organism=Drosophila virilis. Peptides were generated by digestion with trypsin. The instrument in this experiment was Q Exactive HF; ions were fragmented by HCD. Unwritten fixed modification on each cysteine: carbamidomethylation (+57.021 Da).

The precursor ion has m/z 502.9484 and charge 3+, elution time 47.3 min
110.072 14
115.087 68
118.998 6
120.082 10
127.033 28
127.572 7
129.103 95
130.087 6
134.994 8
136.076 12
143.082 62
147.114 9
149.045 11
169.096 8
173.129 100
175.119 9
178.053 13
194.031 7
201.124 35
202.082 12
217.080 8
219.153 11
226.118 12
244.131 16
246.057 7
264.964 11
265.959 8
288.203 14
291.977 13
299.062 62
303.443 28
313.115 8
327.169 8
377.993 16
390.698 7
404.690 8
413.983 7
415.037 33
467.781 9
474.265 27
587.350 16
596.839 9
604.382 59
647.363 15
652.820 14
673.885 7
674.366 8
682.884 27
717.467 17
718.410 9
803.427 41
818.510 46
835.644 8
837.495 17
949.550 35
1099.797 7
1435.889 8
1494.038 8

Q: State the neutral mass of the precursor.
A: (m/z − 1.00728) × 3 = 1505.823 Da.

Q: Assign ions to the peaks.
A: 115.087: a2, 129.103: y1-H2O, 130.087: y1-NH3, 143.082: b2, 147.114: y1, 226.118: int. AAT-H2O, 244.131: int. AAT, 587.350: y5-NH3, 596.839: y10 2+, 604.382: y5, 647.363: y11 2+, 673.885: y12-H2O 2+, 674.366: y12-NH3 2+, 682.884: y12 2+, 717.467: y6, 718.410: y13 2+, 818.510: y7, 949.550: y8

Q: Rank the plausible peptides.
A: AAATDKMTLTSLRK
Certainty: almost certain, 99%

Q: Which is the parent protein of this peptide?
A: Nuclear pore complex protein Nup98-Nup96 (Dvir\GJ24642, B4M0E9), residues 1060 to 1073.

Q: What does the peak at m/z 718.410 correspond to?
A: You are looking at y13 2+ at m/z 718.410, which corresponds to the last 13 residues (AATDKMTLTSLRK), charge 2+.

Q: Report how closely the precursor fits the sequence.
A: Theoretical m/z = 502.9485, thus error = -0.1 ppm.

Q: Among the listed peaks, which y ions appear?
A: y1, y5, y6, y7, y8, y10, y11, y12 and y13.